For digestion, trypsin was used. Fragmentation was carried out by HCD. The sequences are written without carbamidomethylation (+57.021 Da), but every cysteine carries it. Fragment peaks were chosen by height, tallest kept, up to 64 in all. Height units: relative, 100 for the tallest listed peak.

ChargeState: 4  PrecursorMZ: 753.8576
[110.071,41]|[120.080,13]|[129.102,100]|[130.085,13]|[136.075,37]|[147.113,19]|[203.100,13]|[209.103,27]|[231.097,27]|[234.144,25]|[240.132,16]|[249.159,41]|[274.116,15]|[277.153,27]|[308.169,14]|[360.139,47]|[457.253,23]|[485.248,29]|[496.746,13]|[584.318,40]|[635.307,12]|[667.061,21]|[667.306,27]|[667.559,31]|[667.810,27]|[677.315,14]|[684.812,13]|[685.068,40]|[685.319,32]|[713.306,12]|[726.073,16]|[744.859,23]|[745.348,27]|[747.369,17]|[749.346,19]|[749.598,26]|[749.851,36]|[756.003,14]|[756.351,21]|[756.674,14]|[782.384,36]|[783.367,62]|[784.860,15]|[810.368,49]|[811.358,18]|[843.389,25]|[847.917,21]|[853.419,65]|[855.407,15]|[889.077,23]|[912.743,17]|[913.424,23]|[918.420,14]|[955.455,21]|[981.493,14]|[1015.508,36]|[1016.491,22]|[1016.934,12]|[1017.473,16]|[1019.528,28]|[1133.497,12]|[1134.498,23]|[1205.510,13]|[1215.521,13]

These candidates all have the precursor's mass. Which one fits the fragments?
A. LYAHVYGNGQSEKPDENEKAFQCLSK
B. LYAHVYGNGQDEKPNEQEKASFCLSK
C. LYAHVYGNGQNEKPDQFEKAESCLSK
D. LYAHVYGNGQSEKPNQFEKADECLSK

It is A, LYAHVYGNGQSEKPDENEKAFQCLSK. Count of matched b and y ions: 16 for A, 11 for B, 11 for C and 12 for D.

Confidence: high
Labelled peaks:
| m/z | ion |
|---|---|
| 147.11 | y1 |
| 234.14 | y2 |
| 635.31 | y5 |
| 782.38 | y6 |
| 853.42 | y7 |
| 677.32 | y11^2 |
| 783.37 | y13^2 |
| 955.46 | y16^2 |
| 1133.50 | y20^2 |
| 756.00 | y20^3 |
| 810.37 | y21^3 |
| 843.39 | y22^3 |
| 889.08 | y23^3 |
| 667.06 | y23^4 |
| 912.74 | y24^3 |
| 277.15 | b2 |
| 485.25 | b4 |
| 584.32 | b5 |
| 747.37 | b6 |
| 129.10 | y1-18 |
| 130.09 | y1-17 |
| 249.16 | a2 |
| 457.25 | a4 |
| 749.35 | precursor-18^4 |
| 749.60 | precursor-17^4 |
| 209.10 | internal-AH |
| 308.17 | internal-AHV |
| 713.31 | internal-PDENEK |
| 110.07 | imm. H |
| 120.08 | imm. F |
| 136.08 | imm. Y |
| 667.31 | y23^4 13C |
| 667.56 | y23^4 13C2 |
| 667.81 | y23^4 13C3 |
| 749.85 | precursor-17^4 13C |